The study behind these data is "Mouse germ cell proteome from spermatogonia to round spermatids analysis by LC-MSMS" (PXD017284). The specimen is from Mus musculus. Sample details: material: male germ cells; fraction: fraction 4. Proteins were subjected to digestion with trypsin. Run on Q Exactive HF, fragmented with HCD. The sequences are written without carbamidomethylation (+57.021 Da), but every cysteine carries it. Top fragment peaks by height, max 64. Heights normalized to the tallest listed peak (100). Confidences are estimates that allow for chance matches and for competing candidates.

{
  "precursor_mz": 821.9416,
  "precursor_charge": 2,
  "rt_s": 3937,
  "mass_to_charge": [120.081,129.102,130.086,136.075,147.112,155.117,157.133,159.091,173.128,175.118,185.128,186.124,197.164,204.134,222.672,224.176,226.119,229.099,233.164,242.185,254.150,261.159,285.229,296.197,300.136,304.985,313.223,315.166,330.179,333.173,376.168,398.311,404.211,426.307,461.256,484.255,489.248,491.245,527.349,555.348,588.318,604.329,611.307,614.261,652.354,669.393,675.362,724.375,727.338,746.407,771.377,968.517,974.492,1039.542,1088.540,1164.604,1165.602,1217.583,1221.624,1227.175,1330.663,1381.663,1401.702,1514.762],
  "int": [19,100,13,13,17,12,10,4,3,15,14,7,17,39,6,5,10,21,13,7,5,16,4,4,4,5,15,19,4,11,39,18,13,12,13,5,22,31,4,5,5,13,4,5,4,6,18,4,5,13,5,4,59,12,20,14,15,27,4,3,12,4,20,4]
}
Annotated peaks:
* 147.112 = y_1+ +K
* 204.134 = y_2+ +G
* 333.173 = y_3+ +E
* 404.211 = y_4+ +A
* 491.245 = y_5+ +S
* 604.329 = y_6+ +L
* 675.362 = y_7+ +A
* 746.407 = y_8+ +A
* 974.492 = y_10+ +PM
* 1088.540 = y_11+ +N
* 1217.583 = y_12+ +E
* 1330.663 = y_13+ +I
* 1401.702 = y_14+ +A
* 1514.762 = y_15+ +L
* 242.185 = b_2+ +KL
* 313.223 = b_3+ +A
* 426.307 = b_4+ +I
* 555.348 = b_5+ +E
* 669.393 = b_6+ +N
* 968.517 = b_9+ +PMA
* 1039.542 = b_10+ +A
* 129.102 = y_1-H2O+
* 130.086 = y_1-NH3+
* 186.124 = y_2-H2O+
* 315.166 = y_3-H2O+
* 224.176 = b_2-H2O+
* 296.197 = b_3-NH3+
* 652.354 = b_6-NH3+
* 285.229 = a_3+
* 398.311 = a_4+
* 157.133 = int. LA-CO
* 185.128 = int. LA
* 229.099 = int. PM
* 300.136 = int. PMA
* 484.255 = int. PMAAL
Top hit: KLAIENPMAALSAEGK (0.99)
Mass error: -4.5 ppm
Cleavages seen: 14 of 15
Taxon: Mus musculus
Precursor neutral mass: 1641.869 Da
Order not fixed by the main ion series: P7-M8